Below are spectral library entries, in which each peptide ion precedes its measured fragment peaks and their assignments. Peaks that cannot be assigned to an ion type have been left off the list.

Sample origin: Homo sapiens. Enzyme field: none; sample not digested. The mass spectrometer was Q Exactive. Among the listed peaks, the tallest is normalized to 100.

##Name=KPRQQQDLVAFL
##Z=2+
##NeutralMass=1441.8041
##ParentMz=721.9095
• 1164.647  100 "b10+"
• 1093.608  74 "b9+"
• 994.550  46 "b8+"
• 881.460  31 "b7+"
• 1311.719  30 "b11+"
• 279.170  13 "y2+"
• 120.078  10 "Imm-F"
• 1147.620  8 "b10-NH3+"
• 966.543  7 "a8+"
• 1136.651  7 "a10+"
• 219.113  6 "int. AF"
• 1283.719  6 "a11+"
• 1043.564  5 "y9-H2O+"
• 191.118  5 "int. AF-CO"
• 1076.583  4 "b9-NH3+"
• 132.102  3 "y1+"
• 489.264  3 "b8-NH3++"
• 1314.698  3 "y11+"
• 864.436  3 "b7-NH3+"
• 538.301  2 "b9-H2O++"
• 573.822  2 "b10-H2O++"
• 766.433  2 "b6+"
• 432.722  2 "b7-NH3++"
• 753.366  2 "int. PRQQQD"
• 350.206  1 "y3+"
• 171.112  1 "int. VA"
Reliability: high, 99%

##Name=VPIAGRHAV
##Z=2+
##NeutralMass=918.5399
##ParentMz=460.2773
• 820.480  100 "y8+"
• 919.549  81 "precursor+"
• 610.342  55 "y6+"
• 723.425  40 "y7+"
• 183.149  13 "int. PI-CO"
• 539.305  10 "y5+"
• 211.144  5 "int. PI"
• 169.133  5 "a2+"
• 197.128  5 "b2+"
• 802.470  4 "b8+"
• 451.769  2 "precursor-NH3++"
• 282.183  2 "int. PIA"
• 365.207  2 "int. RHA"
• 305.675  1 "y6++"
• 189.123  1 "y2+"
• 310.215  1 "b3+"
Reliability: high, 99%

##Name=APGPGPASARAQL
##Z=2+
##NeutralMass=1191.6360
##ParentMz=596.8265
• 1192.637  100 "precursor+"
• 1121.607  45 "y12+"
• 1024.552  44 "y11+"
• 967.532  35 "y10+"
• 813.458  23 "y8+"
• 870.478  14 "y9+"
• 645.369  6 "y6+"
• 1006.541  6 "y11-H2O+"
• 169.097  4 "b2+"
• 1103.595  4 "y12-H2O+"
• 155.081  3 "int. PG"
• 226.119  3 "b3+"
• 1061.545  3 "b12+"
• 127.087  2 "int. PG-CO"
• 380.193  2 "b5+"
• 716.409  2 "y7+"
• 558.336  2 "y5+"
• 309.157  1 "int. PGPG"
• 352.200  1 "a5+"
• 212.104  1 "int. GPG"
Reliability: high, 99%